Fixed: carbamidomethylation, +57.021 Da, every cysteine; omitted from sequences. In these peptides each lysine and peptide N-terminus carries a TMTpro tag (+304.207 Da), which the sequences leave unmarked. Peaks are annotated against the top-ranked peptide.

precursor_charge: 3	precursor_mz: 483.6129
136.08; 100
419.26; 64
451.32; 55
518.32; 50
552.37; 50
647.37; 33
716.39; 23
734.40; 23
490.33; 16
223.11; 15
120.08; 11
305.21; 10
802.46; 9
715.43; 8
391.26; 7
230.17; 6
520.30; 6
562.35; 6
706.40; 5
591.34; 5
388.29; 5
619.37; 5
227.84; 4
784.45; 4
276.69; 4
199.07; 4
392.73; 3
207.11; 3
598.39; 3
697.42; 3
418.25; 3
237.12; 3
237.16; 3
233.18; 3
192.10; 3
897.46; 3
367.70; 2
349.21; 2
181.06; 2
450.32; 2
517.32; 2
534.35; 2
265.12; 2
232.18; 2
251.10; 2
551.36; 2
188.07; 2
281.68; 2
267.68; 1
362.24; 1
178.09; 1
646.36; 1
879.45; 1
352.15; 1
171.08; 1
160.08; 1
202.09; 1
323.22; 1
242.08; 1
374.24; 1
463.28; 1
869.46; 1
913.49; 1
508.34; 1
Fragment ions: 451.32 y1; 552.37 y2; 276.69 y2++; 715.43 y3; 802.46 y4; 419.26 b1; 518.32 b2; 647.37 b3; 734.40 b4; 897.46 b5; 534.35 y2-H2O; 267.68 y2-H2O++; 697.42 y3-H2O; 349.21 y3-H2O++; 784.45 y4-H2O; 392.73 y4-H2O++; 913.49 y5-H2O; 716.39 b4-H2O; 879.45 b5-H2O; 391.26 a1; 490.33 a2; 619.37 a3; 706.40 a4; 869.46 a5; 223.11 int SY-CO; 237.12 int YT-CO; 251.10 int SY; 265.12 int YT; 352.15 int SYT; 136.08 imm Y; 305.21 intact tag
Peptide matches:
1. NVESYTK, near certain, 99%
Molecular formula: C52[13C]14H107N11[15N]4O20 | Error: +0.1 ppm | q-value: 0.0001 | Protein: Dolichyl-diphosphooligosaccharide--protein glycosyltransferase subunit 1 (RPN1, P04843) | Protein positions: 181-187 | Species: Homo sapiens | Measured neutral mass: 1447.817 Da | Order taken from the database: none

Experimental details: The sample analysed here came from Homo sapiens. The study identifies TBK1 phosphorylation targets linked to ALS/FTD by comparing isogenic induced pluripotent stem cell lines with different TBK1 genotypes, both as proliferating stem cells and as induced excitatory neurons. Samples were multiplexed with TMTpro 18-plex labels and analysed by phosphoproteomics normalised to protein abundance. Sample details: method: TMTpro 18-plex, Orbitrap HCD MS2. The protein sample was treated with trypsin for digestion. The method of fragmentation was HCD.